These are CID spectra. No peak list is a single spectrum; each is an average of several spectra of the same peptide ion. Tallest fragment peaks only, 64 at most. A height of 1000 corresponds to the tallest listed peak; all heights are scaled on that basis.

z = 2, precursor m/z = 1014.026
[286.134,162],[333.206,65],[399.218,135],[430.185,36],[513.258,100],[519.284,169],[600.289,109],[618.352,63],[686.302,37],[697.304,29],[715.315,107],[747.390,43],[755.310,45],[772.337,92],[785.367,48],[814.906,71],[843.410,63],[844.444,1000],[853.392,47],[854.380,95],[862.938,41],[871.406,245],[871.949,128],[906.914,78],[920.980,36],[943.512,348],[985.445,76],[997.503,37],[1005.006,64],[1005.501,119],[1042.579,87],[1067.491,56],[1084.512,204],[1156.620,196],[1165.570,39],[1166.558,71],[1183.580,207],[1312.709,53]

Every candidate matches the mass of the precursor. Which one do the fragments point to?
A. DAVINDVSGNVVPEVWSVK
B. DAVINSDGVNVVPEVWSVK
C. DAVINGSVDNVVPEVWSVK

Selected: B, DAVINSDGVNVVPEVWSVK.

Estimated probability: 0.99
Fragment matches: 286.134 is b3, 333.206 is y3, 399.218 is b4, 430.185 is int. INSD, 513.258 is b5, 519.284 is y4, 600.289 is b6, 618.352 is y5, 697.304 is b7-H2O, 715.315 is b7, 747.390 is y6, 755.310 is b8-NH3, 772.337 is b8, 814.906 is y15^2, 843.410 is a9, 844.444 is y7, 853.392 is b9-H2O, 854.380 is b9-NH3, 862.938 is y16-NH3^2, 871.406 is b9, 920.980 is y17^2, 943.512 is y8, 985.445 is b10, 1005.006 is prec-H2O^2, 1005.501 is prec-NH3^2, 1042.579 is y9, 1067.491 is b11-NH3, 1084.512 is b11, 1156.620 is y10, 1165.570 is b12-H2O, 1166.558 is b12-NH3, 1183.580 is b12, 1312.709 is y12